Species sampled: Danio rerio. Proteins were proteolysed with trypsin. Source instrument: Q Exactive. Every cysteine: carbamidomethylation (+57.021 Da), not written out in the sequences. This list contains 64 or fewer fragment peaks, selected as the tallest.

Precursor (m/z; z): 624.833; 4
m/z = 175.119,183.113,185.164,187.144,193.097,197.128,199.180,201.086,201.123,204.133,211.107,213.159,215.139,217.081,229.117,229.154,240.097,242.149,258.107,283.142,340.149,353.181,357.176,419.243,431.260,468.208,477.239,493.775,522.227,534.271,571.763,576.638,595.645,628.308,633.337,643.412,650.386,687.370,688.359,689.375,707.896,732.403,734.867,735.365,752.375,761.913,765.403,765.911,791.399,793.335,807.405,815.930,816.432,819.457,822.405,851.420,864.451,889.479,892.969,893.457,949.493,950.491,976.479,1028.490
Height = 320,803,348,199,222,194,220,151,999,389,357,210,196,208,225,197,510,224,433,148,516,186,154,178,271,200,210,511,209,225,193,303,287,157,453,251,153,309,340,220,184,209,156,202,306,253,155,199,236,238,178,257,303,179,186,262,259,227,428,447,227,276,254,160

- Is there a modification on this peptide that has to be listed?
  None to report.

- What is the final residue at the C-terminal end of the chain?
  Lysine, i.e. K.

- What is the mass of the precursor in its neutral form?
  2495.303 Da [(m/z − 1.00728) × 4].

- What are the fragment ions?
  204.133,y2 +GK
431.260,y4 +NL
643.412,y6 +LV
650.386,y11^2
707.896,y12^2 +D
765.403,y13^2 +D
815.930,y14^2 +T
864.451,y15^2 +P
576.638,y15^3
892.969,y16^2 +G
595.645,y16^3
949.493,y17^2 +L
633.337,y17^3
229.117,b2 +EV
807.405,y14-NH3^2
211.107,b2-H2O
340.149,b3-H2O
468.208,b4-H2O
752.375,b7-NH3
950.491,b9-NH3
201.123,a2
357.176,internal VEQ
765.911,y13^2 iso1
816.432,y14^2 iso1

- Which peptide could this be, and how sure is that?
  - EVEQLLGPTDDTRYHVLVNLGK: secure, 99%
Apparently also in the isolation window: LQQTQAQVDEVVDIMR, charge 3, m/z 624.99; its peaks: y1 175.119, b2 242.149, y3 419.243, y4 534.271, y6 732.403, y8 976.479